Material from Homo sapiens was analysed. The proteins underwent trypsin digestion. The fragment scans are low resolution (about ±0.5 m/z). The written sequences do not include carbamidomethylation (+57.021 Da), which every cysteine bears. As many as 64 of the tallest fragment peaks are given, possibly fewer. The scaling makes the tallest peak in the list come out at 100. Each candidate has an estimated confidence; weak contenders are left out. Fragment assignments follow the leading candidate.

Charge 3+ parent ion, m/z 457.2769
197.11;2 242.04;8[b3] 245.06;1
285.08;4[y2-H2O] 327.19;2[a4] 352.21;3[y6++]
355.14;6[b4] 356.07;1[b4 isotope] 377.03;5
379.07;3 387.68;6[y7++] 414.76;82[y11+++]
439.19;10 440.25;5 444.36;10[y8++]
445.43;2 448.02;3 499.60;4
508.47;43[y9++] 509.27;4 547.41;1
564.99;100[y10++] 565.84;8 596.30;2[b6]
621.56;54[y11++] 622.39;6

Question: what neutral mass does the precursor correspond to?
1368.809 Da, where the mass equals 3 times (m/z − 1.00728).

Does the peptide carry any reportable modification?
None.

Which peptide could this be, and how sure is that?
GAIIQLATGELKR [high]

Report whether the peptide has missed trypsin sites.
Yes: after K12 (1 in all).

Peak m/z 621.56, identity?
m/z 621.56 = y11++; the last 11 residues (IIQLATGELKR), charge 2+.

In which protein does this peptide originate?
Ataxin-1-like (ATXN1L, P0C7T5), residues 472 to 484.

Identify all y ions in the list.
y6, y7, y8, y9, y10 and y11.